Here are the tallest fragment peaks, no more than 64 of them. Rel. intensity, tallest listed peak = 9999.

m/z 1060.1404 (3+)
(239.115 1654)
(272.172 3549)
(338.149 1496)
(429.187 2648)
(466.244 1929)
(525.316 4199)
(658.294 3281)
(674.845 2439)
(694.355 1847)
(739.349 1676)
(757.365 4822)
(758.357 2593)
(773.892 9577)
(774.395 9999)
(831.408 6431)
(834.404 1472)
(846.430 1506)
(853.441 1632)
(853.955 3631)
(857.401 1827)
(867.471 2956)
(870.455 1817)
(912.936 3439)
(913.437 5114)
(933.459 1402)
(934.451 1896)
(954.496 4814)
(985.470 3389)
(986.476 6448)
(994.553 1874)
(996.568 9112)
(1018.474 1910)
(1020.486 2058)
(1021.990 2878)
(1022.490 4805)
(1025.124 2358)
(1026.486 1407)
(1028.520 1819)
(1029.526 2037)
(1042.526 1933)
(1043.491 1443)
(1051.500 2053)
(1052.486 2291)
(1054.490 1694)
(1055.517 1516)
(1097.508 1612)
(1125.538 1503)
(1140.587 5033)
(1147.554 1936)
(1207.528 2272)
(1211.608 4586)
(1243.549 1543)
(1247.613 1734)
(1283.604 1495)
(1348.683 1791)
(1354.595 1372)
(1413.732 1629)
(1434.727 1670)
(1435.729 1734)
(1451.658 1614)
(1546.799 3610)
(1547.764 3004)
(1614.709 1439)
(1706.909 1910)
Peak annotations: int. HT at 239.115, b3 at 429.187, y4 at 525.316, b6 at 658.294, y12++ at 674.845, b7-H2O at 739.349, b7 at 757.365, y14++ at 773.892, y14++ M+1 at 774.395, y15++ at 831.408, y8 at 867.471, b8 at 870.455, y16++ at 912.936, y16++ M+1 at 913.437, y9 at 954.496, b9 at 985.470, y17++ at 986.476, y18++ at 1021.990, y18++ M+1 at 1022.490, prec-NH3+++ at 1054.490, y19++ at 1097.508, y10 at 1140.587, b11 at 1207.528, y11 at 1211.608, y12 at 1348.683, b12 at 1354.595, y14 at 1546.799
Candidate: YQHTGAVLDC[+47.9847]AFYDPTHAWSGGLDHQLK [90%]
Chemical formula: C141H200N38O45S | Theoretical neutral mass: 3177.4250 Da | Precursor error: -8.1 ppm | Intensity explained: 57% | Bond coverage: 16 of 27 | Taxon: Homo sapiens | Precursor neutral mass: 3177.399 Da | Order not shown by the fragments: Y1-H3, T4-A6, P15-T16, G21-D24, H25-K28

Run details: Material from Homo sapiens was analysed. Recorded for this sample: material: anti-Flag immunoprecipitate from whole-cell lysate; extract: Flag affinity pull-down, SDS-PAGE gel bands. Protein digestion was performed with trypsin. Note that the data were acquired on Q Exactive HF with HCD fragmentation.